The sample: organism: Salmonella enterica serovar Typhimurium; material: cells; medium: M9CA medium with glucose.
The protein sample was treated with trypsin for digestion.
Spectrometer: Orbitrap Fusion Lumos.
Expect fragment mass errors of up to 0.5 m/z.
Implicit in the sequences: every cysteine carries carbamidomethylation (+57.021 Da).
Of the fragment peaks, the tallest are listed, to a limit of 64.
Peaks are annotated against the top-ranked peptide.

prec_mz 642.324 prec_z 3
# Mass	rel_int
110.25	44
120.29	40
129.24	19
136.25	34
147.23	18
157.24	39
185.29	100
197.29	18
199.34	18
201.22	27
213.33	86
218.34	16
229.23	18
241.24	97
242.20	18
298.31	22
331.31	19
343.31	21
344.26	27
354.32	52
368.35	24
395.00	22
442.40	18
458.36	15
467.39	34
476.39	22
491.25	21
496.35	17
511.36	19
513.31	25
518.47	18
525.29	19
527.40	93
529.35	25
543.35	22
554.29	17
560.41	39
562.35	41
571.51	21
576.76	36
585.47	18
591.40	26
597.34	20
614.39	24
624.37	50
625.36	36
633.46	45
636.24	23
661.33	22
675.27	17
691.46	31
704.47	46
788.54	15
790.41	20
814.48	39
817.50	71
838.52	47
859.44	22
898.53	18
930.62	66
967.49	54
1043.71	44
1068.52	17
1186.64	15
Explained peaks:
- y_1, 147.23
- y_2, 218.34
- y_3, 331.31
- y_5, 560.41
- y_6, 691.46
- y_7, 838.52
- y_8, 967.49
- y_14^2, 814.48
- b_2, 185.29
- b_3, 298.31
- b_7, 788.54
- b_8, 859.44
- y_1-18, 129.24
- y_2-17, 201.22
- y_4-17, 442.40
- y_5-17, 543.35
- a_2, 157.24
- imm. F, 120.29
Top hit: LAIPMDM[Oxidation]AVEFMTQIAK
Certainty: tentative, 50%
Not ruled out: LAIPM[Oxidation]DMAVEFMTQIAK, tentative, 45%